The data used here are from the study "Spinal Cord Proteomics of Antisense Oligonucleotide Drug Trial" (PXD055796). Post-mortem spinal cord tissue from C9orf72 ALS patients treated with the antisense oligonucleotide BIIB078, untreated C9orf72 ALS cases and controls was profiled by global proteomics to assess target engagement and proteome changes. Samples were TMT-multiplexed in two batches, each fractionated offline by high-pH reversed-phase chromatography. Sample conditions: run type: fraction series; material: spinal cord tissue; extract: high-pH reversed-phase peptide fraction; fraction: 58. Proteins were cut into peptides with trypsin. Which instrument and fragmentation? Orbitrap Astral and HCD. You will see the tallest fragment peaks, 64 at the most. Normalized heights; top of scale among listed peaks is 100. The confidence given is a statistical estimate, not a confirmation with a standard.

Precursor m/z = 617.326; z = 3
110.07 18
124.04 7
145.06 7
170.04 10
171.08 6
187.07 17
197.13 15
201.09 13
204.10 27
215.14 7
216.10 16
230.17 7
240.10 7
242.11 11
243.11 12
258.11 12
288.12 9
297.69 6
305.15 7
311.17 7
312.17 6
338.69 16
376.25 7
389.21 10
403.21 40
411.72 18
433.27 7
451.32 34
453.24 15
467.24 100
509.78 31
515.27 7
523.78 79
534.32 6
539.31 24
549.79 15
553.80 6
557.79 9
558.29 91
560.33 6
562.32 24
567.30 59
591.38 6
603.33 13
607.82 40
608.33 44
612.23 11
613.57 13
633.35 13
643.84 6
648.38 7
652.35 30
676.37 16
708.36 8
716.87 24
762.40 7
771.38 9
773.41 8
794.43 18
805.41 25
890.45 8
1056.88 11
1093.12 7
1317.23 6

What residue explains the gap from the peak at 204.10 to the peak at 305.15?
A gap of 101.05 fits threonine (T), residue mass 101.05.

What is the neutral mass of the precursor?
The neutral mass is 1848.956 Da, from (m/z − 1.00728) × 3.

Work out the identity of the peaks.
* 204.10 = y(2)
* 305.15 = y(3)
* 376.25 = b(1)
* 539.31 = b(2)
* 676.37 = b(3)
* 338.69 = b(3)^2
* 805.41 = b(4)
* 403.21 = b(4)^2
* 467.24 = b(5)^2
* 523.78 = b(6)^2
* 567.30 = b(7)^2
* 652.35 = b(9)^2
* 716.87 = b(10)^2
* 773.41 = b(11)^2
* 187.07 = y(2)-NH3
* 288.12 = y(3)-NH3
* 515.27 = b(6)-NH3^2
* 558.29 = b(7)-H2O^2
* 607.82 = b(8)-H2O^2
* 643.84 = b(9)-NH3^2
* 708.36 = b(10)-NH3^2
* 648.38 = a(3)
* 197.13 = IT-H2O internal
* 201.09 = AE internal
* 215.14 = IT internal
* 216.10 = TN internal
* 240.10 = EQ-H2O internal
* 258.11 = EQ internal
* 110.07 = Imm-H
* 608.33 = b(8)-H2O^2 iso1

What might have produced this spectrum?
(+304.21)-AYHEQLSVAEITNA
ID confidence: confident, 99%

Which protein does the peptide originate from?
Tubulin alpha-1A chain (TUBA1A, Q71U36), residues 281 to 294 (shared; other genes: 4).

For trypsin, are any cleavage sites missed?
Count: 0.

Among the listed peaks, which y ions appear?
y2 and y3.